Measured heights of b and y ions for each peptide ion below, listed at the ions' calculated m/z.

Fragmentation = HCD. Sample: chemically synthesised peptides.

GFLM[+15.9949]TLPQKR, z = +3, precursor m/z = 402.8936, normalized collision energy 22
    pk 742.457 7 y6
    pk 641.409 2 y5
    pk 575.326 1 y9++
    pk 528.325 12 y4
    pk 501.792 100 y8++
    pk 445.250 31 y7++
    pk 371.732 5 y6++
    pk 321.208 1 y5++
    pk 318.181 2 b3
    pk 264.666 5 y4++
    pk 205.097 12 b2
    pk 175.119 1 y1

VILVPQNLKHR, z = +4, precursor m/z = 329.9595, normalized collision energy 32
    pk 892.511 11 y7
    pk 795.458 33 y6
    pk 667.400 69 y5
    pk 553.357 23 y4
    pk 503.326 22 b9++
    pk 446.759 49 y7++
    pk 440.273 33 y3
    pk 398.233 9 y6++
    pk 334.204 7 y5++
    pk 326.244 30 b3
    pk 312.178 50 y2
    pk 298.175 10 y7+++
    pk 277.182 4 y4++
    pk 213.160 100 b2
    pk 175.119 93 y1
    pk 156.593 4 y2++

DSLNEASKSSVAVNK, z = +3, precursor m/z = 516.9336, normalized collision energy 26
    pk 1019.464 2 b10
    pk 990.558 2 y10
    pk 919.521 3 y9
    pk 832.489 2 y8
    pk 717.383 6 y14++
    pk 704.394 12 y7
    pk 673.867 81 y13++
    pk 617.325 100 y12++
    pk 560.304 24 y11++
    pk 559.236 3 b5
    pk 530.330 11 y5
    pk 495.783 20 y10++
    pk 460.264 8 y9++
    pk 431.261 21 y4
    pk 430.193 2 b4
    pk 423.204 1 b8++
    pk 416.748 3 y8++
    pk 360.224 7 y3
    pk 316.150 2 b3
    pk 265.668 2 y5++
    pk 261.156 11 y2
    pk 216.134 3 y4++
    pk 203.066 22 b2
    pk 147.113 3 y1

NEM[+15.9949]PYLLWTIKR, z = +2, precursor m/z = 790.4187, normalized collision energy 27
    pk 1336.745 6 y10
    pk 1189.709 100 y9
    pk 1092.656 6 y8
    pk 929.593 13 y7
    pk 877.412 3 b7
    pk 816.509 20 y6
    pk 764.328 3 b6
    pk 733.397 6 y11++
    pk 703.425 19 y5
    pk 668.876 33 y10++
    pk 651.244 3 b5
    pk 595.358 16 y9++
    pk 546.832 2 y8++
    pk 517.346 9 y4
    pk 416.298 2 y3
    pk 391.128 38 b3
    pk 303.214 4 y2
    pk 244.093 24 b2
    pk 175.119 7 y1

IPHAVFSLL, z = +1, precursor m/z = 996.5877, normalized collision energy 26
    pk 883.504 22 y8
    pk 865.493 64 b8
    pk 786.451 100 y7
    pk 752.409 30 b7
    pk 665.377 53 b6
    pk 518.309 62 b5
    pk 419.240 33 b4
    pk 348.203 19 b3

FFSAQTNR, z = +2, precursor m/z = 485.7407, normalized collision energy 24
    pk 823.406 10 y7
    pk 676.337 100 y6
    pk 589.305 14 y5
    pk 518.268 11 y4
    pk 412.206 4 y7++
    pk 390.210 6 y3
    pk 382.176 5 b3
    pk 338.672 2 y6++
    pk 295.144 24 b2
    pk 289.162 2 y2

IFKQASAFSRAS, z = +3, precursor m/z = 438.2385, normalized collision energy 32
    pk 924.453 73 y9
    pk 796.395 64 y8
    pk 746.420 3 b7
    pk 725.358 42 y7
    pk 675.382 3 b6
    pk 638.326 61 y6
    pk 600.312 10 y11++
    pk 588.350 4 b5
    pk 567.289 100 y5
    pk 526.778 23 y10++
    pk 517.313 6 b4
    pk 420.220 86 y4
    pk 389.255 1 b3
    pk 338.195 2 b6++
    pk 333.188 9 y3
    pk 284.148 7 y5++
    pk 261.160 6 b2
    pk 177.087 1 y2
    pk 106.050 4 y1

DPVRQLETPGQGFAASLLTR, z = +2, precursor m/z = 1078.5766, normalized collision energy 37
    pk 1688.897 3 y16
    pk 1560.838 4 y15
    pk 1447.754 5 y14
    pk 1318.711 9 y13
    pk 1217.664 17 y12
    pk 1120.611 2 y11
    pk 1021.063 100 y19++
    pk 940.997 1 b18++
    pk 939.489 4 b8
    pk 935.531 3 y9
    pk 923.003 2 y17++
    pk 838.442 4 b7
    pk 731.441 1 y7
    pk 660.404 2 y6
    pk 639.826 2 b12++
    pk 611.315 1 b11++
    pk 589.367 1 y5
    pk 468.257 2 b4
    pk 389.251 2 y3
    pk 312.155 1 b3
    pk 276.167 2 y2
    pk 213.087 2 b2
    pk 175.119 10 y1

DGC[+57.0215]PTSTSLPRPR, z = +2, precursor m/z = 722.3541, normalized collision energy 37
    pk 1172.536 5 b11
    pk 1111.622 23 y10
    pk 1014.569 13 y9
    pk 913.521 16 y8
    pk 826.489 13 y7
    pk 725.442 12 y6
    pk 664.841 100 y12++
    pk 638.410 7 y5
    pk 636.330 16 y11++
    pk 556.315 92 y10++
    pk 525.326 28 y4
    pk 507.788 6 y9++
    pk 457.264 11 y8++
    pk 413.748 3 y7++
    pk 363.224 4 y6++
    pk 333.086 34 b3
    pk 272.172 31 y2
    pk 175.119 29 y1
    pk 173.056 13 b2

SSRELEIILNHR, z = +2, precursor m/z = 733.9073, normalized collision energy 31
    pk 1292.696 47 b11
    pk 1155.637 28 b10
    pk 1136.642 28 y9
    pk 1041.594 12 b9
    pk 1007.600 19 y8
    pk 928.510 16 b8
    pk 894.516 26 y7
    pk 815.426 10 b7
    pk 765.473 38 y6
    pk 702.342 76 b6
    pk 652.389 24 y5
    pk 646.852 16 b11++
    pk 568.825 4 y9++
    pk 539.305 18 y4
    pk 460.215 13 b4
    pk 426.221 10 y3
    pk 331.172 23 b3
    pk 312.178 22 y2
    pk 175.119 100 y1
    pk 175.071 5 b2